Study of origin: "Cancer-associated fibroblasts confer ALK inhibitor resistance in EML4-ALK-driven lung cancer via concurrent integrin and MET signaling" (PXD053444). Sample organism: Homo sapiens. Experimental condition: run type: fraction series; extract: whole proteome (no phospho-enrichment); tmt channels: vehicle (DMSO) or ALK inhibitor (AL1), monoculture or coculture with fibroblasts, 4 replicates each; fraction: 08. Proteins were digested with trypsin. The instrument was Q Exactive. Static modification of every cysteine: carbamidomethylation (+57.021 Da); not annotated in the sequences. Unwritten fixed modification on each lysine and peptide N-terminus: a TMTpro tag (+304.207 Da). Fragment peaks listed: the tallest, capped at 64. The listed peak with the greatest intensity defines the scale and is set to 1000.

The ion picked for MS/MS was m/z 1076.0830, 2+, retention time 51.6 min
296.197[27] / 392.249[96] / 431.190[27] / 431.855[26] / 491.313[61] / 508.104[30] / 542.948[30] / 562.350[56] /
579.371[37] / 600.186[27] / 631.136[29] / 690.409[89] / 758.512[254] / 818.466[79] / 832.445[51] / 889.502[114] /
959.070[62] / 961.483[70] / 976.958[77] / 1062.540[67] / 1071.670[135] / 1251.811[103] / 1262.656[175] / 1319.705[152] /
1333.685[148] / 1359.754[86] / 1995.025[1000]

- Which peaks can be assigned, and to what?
  b1 392.249
b2 491.313
b3 562.350
b4 690.409
b5 818.466
y7 832.445
b6 889.502
y8 961.483
y9 1062.540
y11 1262.656
b10 1319.705
y12 1333.685

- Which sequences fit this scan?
  SVAQQASLTEQRLTVES, 99%

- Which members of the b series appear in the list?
  b1, b2, b3, b4, b5, b6 and b10.